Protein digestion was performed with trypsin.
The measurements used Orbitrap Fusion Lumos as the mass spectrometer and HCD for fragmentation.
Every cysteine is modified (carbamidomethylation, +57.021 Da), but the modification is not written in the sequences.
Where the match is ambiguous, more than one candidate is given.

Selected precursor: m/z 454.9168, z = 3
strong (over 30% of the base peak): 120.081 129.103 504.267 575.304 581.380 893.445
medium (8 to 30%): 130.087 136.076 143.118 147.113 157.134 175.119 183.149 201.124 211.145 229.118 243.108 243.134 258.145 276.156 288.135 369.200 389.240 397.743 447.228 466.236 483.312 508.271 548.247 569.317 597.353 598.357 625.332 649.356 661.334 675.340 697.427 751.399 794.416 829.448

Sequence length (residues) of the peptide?
It contains 11 residues.

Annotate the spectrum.
y1 (147.113), y2 (276.156), y5 (649.356), y7 (893.445), y7++ (447.228), y10++ (625.332), b2 (229.118), y1-H2O (129.103), y1-NH3 (130.087), y2-H2O (258.145), y7-CH4SO (829.448), b7-NH3 (794.416), a2 (201.124), Imm-Y (136.076)

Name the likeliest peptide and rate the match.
{"LDLKPM[Oxidation]PLYEK": 0.99}